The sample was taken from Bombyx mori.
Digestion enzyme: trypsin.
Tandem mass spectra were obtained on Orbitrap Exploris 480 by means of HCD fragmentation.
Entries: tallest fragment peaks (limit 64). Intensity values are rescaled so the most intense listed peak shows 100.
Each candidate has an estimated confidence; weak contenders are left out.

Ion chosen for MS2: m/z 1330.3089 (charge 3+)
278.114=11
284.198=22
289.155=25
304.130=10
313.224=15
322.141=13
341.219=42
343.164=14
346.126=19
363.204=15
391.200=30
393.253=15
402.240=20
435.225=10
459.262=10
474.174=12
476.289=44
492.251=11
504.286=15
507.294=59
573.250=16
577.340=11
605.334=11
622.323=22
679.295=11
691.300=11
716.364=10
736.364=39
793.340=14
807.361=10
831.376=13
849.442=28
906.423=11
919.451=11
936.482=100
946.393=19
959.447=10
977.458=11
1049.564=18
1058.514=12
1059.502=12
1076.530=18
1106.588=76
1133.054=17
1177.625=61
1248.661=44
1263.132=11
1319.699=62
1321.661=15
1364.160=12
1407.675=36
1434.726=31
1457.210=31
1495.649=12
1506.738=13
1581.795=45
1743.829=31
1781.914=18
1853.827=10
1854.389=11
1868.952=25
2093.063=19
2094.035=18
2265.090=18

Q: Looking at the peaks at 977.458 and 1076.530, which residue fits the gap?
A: The residue matching the gap of 99.072 is valine (V), residue mass 99.068.

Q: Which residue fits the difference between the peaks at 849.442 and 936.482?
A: The residue mass of serine (S) is 87.032, which matches the gap of 87.040.

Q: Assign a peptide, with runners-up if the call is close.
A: GILGYTEDQVVSSDFIGDSHSSIFDAAAGISLNDNFVK (confidence 99%)

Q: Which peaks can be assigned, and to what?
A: 284.198 [b3], 304.130 [GYT-H2O internal], 313.224 [a4], 322.141 [GYT internal], 341.219 [b4], 343.164 [DQV internal], 346.126 [TED internal], 393.253 [y3], 435.225 [LGYT internal], 476.289 [a5], 504.286 [b5], 507.294 [y4], 577.340 [a6], 605.334 [b6], 622.323 [y5], 716.364 [b7-H2O], 736.364 [y6], 849.442 [y7], 919.451 [y8-NH3], 936.482 [y8], 959.447 [b9-H2O], 977.458 [b9], 1049.564 [y9], 1058.514 [b10-H2O], 1059.502 [b10-NH3], 1076.530 [b10], 1106.588 [y10], 1133.054 [y22++], 1177.625 [y11], 1248.661 [y12], 1263.132 [y24++], 1319.699 [y13], 1364.160 [y26++], 1407.675 [y27++], 1434.726 [y14], 1457.210 [y28++], 1506.738 [y29++], 1581.795 [y15], 1781.914 [y17], 1868.952 [y18], 2265.090 [y22]

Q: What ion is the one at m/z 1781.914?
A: At m/z 1781.914: y17, corresponding to the last 17 residues (SIFDAAAGISLNDNFVK), charge 1+.

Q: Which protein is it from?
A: Glyceraldehyde-3-phosphate dehydrogenase (BmGAPDH, Q1EPM0), residues 269 to 306; the same sequence is also encoded elsewhere (other genes: 1).